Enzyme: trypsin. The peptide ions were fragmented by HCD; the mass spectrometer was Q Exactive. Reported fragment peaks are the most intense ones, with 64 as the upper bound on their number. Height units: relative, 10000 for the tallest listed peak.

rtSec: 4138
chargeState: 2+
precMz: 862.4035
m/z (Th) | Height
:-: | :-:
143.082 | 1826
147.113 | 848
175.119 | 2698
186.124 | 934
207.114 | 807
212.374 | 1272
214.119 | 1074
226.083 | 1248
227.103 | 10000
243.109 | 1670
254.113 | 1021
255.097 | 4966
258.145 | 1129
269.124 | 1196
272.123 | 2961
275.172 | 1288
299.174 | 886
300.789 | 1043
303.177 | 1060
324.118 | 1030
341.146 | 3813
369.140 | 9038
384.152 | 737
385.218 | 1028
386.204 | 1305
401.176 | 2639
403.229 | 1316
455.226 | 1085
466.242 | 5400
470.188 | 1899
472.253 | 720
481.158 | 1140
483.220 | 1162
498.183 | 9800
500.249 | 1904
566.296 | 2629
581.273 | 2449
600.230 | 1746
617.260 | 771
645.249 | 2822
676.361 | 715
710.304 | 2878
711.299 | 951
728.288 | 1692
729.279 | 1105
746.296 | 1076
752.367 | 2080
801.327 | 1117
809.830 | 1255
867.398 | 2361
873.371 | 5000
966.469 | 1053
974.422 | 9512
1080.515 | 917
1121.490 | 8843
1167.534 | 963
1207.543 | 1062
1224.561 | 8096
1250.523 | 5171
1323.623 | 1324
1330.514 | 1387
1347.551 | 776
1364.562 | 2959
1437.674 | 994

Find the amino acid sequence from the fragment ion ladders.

With a charge of 2+, the precursor at m/z 862.4035 amounts to 1722.792 Da as a neutral molecule.

y series from the C-terminal end, starting value H2O + H+ (19.018):
y1 147.113: +128.095 = K
y2 275.172: +128.059 = Q
y3 403.229: +128.057 = Q
y4 566.296: +163.067 = Y
y5 752.367: +186.071 = W
y6 867.398: +115.031 = D
y7 966.469: +99.071 = V
y8 1080.515: +114.046 = N
y9 1167.534: +87.019 = S
y10 1224.561: +57.027 = G
y11 1323.623: +99.062 = V
y12 1437.674: +114.051 = N
Step from the last y ion to MH+: 286.13 = a stretch of undetermined residues

Start at 1.007 (a proton) and follow the b series from the N-terminus:
b ion 401.176: +400.169 = a stretch of undetermined residues
b ion 500.249: +99.073 = V

Together the steps give [286.13]NVGSNVDWYQQK, with each open stretch written as its mass.

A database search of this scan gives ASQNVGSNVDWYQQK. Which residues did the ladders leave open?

The gap of 286.13 is ASQ, calculated 286.128.
Whole peptide: calculated 1722.796 Da, measured 1722.792.

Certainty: 99%
Explained peaks: 147.113 -> y1, 258.145 -> y2-NH3, 269.124 -> b3-H2O, 275.172 -> y2, 384.152 -> b4-NH3, 385.218 -> y3-H2O, 386.204 -> y3-NH3, 401.176 -> b4, 403.229 -> y3, 472.253 -> a5, 483.220 -> b5-NH3, 500.249 -> b5, 566.296 -> y4, 752.367 -> y5, 867.398 -> y6, 966.469 -> y7, 1080.515 -> y8, 1167.534 -> y9, 1207.543 -> y10-NH3, 1224.561 -> y10, 1323.623 -> y11, 1437.674 -> y12